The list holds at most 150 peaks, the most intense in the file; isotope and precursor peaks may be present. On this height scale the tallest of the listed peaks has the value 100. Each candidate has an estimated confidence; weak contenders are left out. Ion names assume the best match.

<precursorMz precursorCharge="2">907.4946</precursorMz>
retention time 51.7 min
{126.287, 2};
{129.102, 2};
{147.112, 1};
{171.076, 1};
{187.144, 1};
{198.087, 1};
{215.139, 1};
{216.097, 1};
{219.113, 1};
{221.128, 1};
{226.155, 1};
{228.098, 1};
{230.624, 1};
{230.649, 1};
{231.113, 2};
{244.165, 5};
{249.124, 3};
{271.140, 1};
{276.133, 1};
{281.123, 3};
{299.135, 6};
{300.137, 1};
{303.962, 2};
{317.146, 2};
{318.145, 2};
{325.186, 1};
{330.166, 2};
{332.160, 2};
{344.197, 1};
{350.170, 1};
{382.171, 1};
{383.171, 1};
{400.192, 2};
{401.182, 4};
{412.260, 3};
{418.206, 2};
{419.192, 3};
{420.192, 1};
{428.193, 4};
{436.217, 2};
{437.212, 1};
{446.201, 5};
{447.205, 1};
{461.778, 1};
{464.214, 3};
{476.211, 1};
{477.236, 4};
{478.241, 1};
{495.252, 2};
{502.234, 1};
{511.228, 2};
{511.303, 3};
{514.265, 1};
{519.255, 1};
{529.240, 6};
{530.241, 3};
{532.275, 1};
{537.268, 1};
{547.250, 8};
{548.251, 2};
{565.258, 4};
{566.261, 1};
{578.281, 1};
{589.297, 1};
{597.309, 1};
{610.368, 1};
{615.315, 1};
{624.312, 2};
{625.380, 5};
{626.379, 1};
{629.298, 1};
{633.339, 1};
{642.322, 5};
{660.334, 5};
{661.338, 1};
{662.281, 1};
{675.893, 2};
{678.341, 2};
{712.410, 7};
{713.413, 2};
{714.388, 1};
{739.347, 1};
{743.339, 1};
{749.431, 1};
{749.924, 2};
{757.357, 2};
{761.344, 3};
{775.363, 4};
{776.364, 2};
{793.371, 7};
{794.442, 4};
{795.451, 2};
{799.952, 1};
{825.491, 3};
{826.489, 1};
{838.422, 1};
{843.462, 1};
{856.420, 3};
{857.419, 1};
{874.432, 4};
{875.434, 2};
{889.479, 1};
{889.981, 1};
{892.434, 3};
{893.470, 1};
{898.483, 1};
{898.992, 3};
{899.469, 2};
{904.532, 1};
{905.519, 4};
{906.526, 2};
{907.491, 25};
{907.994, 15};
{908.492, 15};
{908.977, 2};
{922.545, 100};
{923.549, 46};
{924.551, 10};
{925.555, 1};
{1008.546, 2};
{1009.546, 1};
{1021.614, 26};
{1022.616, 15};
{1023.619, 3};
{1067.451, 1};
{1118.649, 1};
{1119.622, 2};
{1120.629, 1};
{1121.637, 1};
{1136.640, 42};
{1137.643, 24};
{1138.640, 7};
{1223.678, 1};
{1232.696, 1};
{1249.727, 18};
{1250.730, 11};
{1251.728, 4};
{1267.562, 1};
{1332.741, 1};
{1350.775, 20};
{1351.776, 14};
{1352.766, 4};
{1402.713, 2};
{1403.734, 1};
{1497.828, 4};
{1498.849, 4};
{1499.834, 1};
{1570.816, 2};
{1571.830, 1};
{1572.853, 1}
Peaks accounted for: y1 147.11, y2 244.17, y4 412.26, y6 625.38, y7 712.41, y8 825.49, y9 922.55, y9 2+ 461.78, y10 1021.61, y10 2+ 511.30, y11 1136.64, y12 1249.73, y13 1350.78, y13 2+ 675.89, y14 1497.83, y14 2+ 749.43, y15 2+ 799.95, y16 2+ 843.46, b3 216.10, b4 317.15, b5 464.21, b6 565.26, b7 678.34, b8 793.37, b9 892.43, b14 1402.71, b16 1570.82, y1-H2O 129.10, y2-H2O 226.16, y9-H2O 904.53, y9-NH3 905.52, y11-H2O 1118.65, y11-NH3 1119.62, y12-NH3 1232.70, y13-H2O 1332.74, b3-H2O 198.09, b4-H2O 299.14, b5-H2O 446.20, b6-H2O 547.25, b7-H2O 660.33, b8-H2O 775.36, b9-H2O 874.43, a5 436.22, a6 537.27, parent-H2O 2+ 898.48, parent-NH3 2+ 898.99, parent 2+ 907.49, int TI-CO 187.14, int TI 215.14, int TF-CO 221.13, int TF-H2O 231.11, int TF 249.12, int TID 330.17, int TFT-H2O 332.16, int TFT 350.17, int FTID 477.24, b4-H2O isotope 300.14, b5-H2O isotope 447.21, int FTID isotope 478.24, b6-H2O isotope 548.25, b6 isotope 566.26, y6 isotope 626.38, b7-H2O isotope 661.34, y7 isotope 713.41, b8-H2O isotope 776.36, y8 isotope 826.49, b9-H2O isotope 875.43, y9-NH3 isotope 906.53, parent 2+ isotope 907.99, parent 2+ 2nd isotope 908.49, y9 isotope 923.55, y9 2nd isotope 924.55, y9 3rd isotope 925.56, y10 isotope 1022.62, y10 2nd isotope 1023.62, y11-NH3 isotope 1120.63, y11-NH3 2nd isotope 1121.64, y11 isotope 1137.64, y11 2nd isotope 1138.64, y12 isotope 1250.73, y12 2nd isotope 1251.73, y13 isotope 1351.78, b16 isotope 1571.83
First choice: AGSTFTIDVPISGRPAPK (0.99)
Mods: none
Elemental formula: C81H132N22O25
Monoisotopic mass: 1812.9734 Da
Intensity explained: 83%
Backbone bonds with an ion: 14 of 17
Species: Mus musculus
Observed mass: 1812.975 Da
Order not fixed by the main ion series: A1-G2, G13-R14, P15-A16

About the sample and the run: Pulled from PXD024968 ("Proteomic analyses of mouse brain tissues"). Sample source (organism): Mus musculus. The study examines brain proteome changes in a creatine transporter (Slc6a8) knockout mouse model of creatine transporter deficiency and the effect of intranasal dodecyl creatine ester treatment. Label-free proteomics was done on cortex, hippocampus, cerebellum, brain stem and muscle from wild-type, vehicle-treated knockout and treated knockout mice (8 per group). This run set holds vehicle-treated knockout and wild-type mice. Digestion of the proteins employed trypsin. Instrument: Q Exactive HF, HCD.